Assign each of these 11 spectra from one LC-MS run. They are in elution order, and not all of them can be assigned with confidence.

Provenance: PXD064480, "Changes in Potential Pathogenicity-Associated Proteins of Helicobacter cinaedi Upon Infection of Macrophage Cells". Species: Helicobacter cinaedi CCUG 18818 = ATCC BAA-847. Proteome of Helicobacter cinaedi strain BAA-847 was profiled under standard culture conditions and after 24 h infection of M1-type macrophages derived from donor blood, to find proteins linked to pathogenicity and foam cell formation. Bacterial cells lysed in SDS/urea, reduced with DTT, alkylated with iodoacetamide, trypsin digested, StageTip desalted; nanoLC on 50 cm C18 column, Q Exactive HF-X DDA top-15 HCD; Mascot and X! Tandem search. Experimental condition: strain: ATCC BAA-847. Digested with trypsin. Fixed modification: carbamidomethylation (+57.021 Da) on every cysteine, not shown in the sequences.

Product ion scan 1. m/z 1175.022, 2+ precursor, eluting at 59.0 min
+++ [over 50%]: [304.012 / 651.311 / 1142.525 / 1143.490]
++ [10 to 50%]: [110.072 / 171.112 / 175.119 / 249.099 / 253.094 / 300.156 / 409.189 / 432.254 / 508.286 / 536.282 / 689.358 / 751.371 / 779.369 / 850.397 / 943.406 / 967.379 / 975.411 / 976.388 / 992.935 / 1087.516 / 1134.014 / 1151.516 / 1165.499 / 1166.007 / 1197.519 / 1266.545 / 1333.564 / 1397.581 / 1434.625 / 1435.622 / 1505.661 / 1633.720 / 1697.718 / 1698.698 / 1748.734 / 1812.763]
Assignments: no assignments
Sequence: unknown

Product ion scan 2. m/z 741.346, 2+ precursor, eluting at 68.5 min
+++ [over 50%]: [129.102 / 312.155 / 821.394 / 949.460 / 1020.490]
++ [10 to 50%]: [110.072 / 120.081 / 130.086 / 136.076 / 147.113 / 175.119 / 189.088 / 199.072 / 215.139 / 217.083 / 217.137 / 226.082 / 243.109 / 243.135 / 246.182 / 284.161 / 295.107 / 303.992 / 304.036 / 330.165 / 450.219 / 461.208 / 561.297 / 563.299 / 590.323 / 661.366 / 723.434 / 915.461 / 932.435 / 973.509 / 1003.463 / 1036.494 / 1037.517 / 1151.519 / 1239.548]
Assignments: no assignments
Sequence: unknown

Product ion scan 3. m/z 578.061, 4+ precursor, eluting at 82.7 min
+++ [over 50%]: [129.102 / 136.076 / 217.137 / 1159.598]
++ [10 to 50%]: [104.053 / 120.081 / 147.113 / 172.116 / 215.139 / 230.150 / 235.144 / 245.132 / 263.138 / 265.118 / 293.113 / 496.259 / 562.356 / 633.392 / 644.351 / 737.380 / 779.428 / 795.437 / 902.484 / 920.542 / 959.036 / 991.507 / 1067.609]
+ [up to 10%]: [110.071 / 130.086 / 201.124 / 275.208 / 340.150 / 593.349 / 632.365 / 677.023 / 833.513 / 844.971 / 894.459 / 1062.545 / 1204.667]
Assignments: no assignments
Sequence: unidentified
Part of the spectrum fits: MLVTKPAPDFTAEAIK/3 at m/z 577.98, with 147.113 is y1 | 245.132 is b2 | 632.365 is y6 | 779.428 is y7 | 894.459 is y8 | 991.507 is y9 | 1062.545 is y10 | 1159.598 is y11

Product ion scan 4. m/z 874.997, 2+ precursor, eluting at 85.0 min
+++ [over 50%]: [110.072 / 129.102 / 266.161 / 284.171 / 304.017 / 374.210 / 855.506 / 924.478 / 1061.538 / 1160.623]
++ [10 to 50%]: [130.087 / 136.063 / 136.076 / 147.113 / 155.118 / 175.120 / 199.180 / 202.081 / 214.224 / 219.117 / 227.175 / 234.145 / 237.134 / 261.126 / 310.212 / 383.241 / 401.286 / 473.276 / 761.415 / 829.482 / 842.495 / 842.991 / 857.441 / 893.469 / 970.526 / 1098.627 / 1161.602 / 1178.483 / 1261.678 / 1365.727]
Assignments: no assignments
Sequence: no peptide assigned

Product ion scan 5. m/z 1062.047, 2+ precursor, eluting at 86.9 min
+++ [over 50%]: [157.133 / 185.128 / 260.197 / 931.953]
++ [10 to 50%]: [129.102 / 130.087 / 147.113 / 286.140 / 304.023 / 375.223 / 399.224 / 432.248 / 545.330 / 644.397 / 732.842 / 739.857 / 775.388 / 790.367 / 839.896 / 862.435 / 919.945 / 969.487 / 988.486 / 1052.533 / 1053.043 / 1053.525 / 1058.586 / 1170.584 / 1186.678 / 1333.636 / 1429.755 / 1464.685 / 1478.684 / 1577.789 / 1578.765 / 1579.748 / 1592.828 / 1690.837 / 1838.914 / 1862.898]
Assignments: no assignments
Sequence: unassigned

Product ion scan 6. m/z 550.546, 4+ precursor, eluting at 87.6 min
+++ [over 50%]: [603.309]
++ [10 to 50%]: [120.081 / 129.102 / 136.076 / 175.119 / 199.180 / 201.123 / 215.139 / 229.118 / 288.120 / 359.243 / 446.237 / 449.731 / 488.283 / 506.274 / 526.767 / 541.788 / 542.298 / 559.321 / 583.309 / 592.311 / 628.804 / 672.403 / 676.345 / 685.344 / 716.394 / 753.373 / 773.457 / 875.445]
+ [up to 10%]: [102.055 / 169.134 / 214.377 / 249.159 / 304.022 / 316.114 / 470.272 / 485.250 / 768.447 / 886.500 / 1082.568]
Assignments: no assignments
Sequence: no confident match

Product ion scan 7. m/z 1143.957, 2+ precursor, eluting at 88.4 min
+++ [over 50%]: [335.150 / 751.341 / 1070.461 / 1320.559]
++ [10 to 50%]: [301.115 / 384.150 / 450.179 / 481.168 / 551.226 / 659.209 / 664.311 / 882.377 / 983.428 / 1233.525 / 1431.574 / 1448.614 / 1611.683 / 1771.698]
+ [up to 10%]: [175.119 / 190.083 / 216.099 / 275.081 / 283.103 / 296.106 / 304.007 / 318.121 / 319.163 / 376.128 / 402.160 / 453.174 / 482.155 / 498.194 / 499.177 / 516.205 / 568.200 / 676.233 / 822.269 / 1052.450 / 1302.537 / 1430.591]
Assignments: no assignments
Sequence: not identified

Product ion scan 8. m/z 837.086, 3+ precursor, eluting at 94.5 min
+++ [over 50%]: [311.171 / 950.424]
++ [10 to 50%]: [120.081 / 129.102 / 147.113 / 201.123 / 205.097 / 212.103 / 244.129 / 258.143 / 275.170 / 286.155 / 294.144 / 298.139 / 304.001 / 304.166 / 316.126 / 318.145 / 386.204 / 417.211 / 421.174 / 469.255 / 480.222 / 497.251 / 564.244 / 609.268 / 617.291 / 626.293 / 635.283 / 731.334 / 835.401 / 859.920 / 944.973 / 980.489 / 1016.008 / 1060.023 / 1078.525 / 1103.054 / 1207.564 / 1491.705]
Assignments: no assignments
Sequence: no peptide assigned

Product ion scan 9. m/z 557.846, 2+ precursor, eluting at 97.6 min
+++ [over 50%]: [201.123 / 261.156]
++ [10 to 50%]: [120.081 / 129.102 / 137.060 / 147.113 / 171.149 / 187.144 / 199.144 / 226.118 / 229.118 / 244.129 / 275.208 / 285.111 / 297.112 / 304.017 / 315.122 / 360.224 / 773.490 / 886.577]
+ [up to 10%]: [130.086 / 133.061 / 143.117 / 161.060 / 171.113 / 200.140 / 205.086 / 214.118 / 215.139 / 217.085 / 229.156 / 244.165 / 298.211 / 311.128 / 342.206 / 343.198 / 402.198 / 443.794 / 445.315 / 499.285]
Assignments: no assignments
Sequence: unassigned

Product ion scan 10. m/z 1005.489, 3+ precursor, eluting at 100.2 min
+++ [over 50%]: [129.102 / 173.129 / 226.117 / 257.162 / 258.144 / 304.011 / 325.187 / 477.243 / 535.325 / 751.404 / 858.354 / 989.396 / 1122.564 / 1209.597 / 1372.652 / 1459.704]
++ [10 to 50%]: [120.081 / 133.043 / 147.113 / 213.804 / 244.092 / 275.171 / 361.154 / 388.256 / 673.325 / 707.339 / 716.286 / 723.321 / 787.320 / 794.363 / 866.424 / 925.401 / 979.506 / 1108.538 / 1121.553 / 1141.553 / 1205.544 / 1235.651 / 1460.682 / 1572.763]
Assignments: no assignments
Sequence: not identified

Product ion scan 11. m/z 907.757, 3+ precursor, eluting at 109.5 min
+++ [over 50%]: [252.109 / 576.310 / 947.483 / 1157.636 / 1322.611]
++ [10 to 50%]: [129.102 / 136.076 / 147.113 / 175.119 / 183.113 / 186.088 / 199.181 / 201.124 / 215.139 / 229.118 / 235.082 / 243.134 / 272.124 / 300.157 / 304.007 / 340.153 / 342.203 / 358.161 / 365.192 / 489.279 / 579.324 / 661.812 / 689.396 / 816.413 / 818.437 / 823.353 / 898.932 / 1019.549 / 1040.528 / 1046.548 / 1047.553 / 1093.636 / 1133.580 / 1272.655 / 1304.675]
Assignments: no assignments
Sequence: unknown